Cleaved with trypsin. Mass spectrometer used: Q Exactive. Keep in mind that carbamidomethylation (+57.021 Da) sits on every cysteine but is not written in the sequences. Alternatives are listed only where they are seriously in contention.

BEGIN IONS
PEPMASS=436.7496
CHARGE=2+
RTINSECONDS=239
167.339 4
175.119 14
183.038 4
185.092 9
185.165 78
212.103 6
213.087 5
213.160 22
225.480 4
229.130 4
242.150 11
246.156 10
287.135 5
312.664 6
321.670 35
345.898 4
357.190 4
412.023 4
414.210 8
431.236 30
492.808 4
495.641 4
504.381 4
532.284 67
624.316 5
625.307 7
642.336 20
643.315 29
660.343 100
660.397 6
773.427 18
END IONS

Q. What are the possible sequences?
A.
  VLQTGQAR 99%

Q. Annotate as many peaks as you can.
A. 660.343 -> y6, 185.165 -> a2, 532.284 -> y5, 321.670 -> y6-H2O 2+, 431.236 -> y4, 643.315 -> y6-NH3, 213.160 -> b2, 642.336 -> y6-H2O, 773.427 -> y7, 175.119 -> y1, 242.150 -> internal-LQ, 246.156 -> y2, 414.210 -> y4-NH3, 287.135 -> internal-QTG, 229.130 -> y2-NH3, 357.190 -> y3-NH3

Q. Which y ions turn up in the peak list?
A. y1, y2, y4, y5, y6 and y7.